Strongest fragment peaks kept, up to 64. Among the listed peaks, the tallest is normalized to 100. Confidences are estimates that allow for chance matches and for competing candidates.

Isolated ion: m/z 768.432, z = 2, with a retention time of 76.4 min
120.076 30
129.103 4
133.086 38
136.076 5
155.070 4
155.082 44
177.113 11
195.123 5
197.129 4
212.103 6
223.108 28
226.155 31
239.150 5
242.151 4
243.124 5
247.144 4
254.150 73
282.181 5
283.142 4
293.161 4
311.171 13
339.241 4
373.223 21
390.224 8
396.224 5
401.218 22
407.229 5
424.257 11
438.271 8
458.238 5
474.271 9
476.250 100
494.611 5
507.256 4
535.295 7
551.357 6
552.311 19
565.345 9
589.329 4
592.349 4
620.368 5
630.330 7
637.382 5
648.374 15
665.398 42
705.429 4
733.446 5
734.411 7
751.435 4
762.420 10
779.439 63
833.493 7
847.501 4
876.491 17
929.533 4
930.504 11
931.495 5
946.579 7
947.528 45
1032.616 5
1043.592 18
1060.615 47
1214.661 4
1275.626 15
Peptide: NPVLQLNPALPGVFG
Assignment confidence: 99%
Mods: none
Formula: C72H114N18O19
Monoisotopic mass: 1534.8508 Da
Matched intensity: 68%
Taxon: Homo sapiens
Residues whose order the peaks leave open: N1-P2, P11-V13, F14-G15
Peak annotations: {"y2": 223.11, "y5": 476.25, "y6": 589.33, "b2": 212.10, "b3": 311.17, "b4": 424.26, "b5": 552.31, "b6": 665.40, "b7": 779.44, "b8": 876.49, "b9": 947.53, "b10": 1060.62, "b3-H2O": 293.16, "b4-NH3": 407.23, "b6-NH3": 648.37, "b7-NH3": 762.42, "b9-NH3": 930.50, "b10-NH3": 1043.59, "a10": 1032.62, "internal PG": 155.08, "internal PV": 197.13, "internal LQ": 242.15, "internal VF": 247.14, "internal PGV": 254.15, "internal PAL": 282.18, "internal NPA": 283.14, "internal LNPA": 396.22, "internal PGVF": 401.22, "internal PVLQ": 438.27, "internal PVLQL": 551.36}

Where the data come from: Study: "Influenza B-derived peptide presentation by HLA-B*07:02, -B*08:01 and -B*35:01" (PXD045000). The sample under study is from Homo sapiens. The peptides were not produced by a protease digestion step. The instrument was Q Exactive.